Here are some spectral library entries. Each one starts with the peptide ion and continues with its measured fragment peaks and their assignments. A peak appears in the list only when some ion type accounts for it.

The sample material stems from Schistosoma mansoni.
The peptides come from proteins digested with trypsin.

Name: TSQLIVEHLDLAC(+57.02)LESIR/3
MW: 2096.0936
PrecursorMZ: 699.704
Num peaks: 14
161.092 15 a2
175.119 65 y1
288.202 14 y2
366.177 20 int. VEH
375.236 20 y3
504.276 27 y4
617.363 22 y5
777.392 44 y6
848.429 50 y7
961.501 77 y8
1076.542 100 y9
1136.596 13 b10
1189.630 63 y10
1326.678 50 y11
Match probability: 0.99